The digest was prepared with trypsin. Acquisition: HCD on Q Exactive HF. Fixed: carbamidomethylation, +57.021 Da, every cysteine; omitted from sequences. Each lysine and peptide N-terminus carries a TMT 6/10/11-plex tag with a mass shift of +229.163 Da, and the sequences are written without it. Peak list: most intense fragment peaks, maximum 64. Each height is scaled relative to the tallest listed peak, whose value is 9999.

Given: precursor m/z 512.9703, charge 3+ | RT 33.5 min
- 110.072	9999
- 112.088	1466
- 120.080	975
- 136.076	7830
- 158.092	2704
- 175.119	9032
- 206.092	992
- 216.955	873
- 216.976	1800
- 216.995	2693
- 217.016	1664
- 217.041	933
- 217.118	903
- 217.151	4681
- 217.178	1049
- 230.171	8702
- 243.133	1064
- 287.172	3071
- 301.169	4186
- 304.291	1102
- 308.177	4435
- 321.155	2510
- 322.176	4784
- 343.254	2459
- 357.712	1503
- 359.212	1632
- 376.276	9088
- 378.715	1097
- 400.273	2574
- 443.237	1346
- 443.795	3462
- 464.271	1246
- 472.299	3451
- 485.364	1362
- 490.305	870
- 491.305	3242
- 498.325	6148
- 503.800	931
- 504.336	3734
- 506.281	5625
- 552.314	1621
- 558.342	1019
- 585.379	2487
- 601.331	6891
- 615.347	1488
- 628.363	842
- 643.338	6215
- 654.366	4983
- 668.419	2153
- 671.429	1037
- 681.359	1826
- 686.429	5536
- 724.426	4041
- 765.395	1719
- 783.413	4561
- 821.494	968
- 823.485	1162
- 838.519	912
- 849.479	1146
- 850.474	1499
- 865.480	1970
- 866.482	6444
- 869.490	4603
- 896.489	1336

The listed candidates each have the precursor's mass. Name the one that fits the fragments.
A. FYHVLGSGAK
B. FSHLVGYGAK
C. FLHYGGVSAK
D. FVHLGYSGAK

B, that is, FSHLVGYGAK. b and y ions matched in the spectrum: 2 for A, 8 for B, 1 for C and 2 for D.

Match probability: 99%
Matched peaks:
immonium H 110.07
immonium F 120.08
immonium Y 136.08
tag ion 230.17
b3(2+) 301.17
b4(2+) 357.71
y1 376.28
b2 464.27
y3 504.34
b3 601.33
y5 724.43
y6 823.49
Probable co-eluting peptide: EFHLEYDK, charge 3, m/z 513.61; its peaks: y2 491.31, b2 506.28, b3 643.34, y3 654.37, y4 783.41, y5 896.49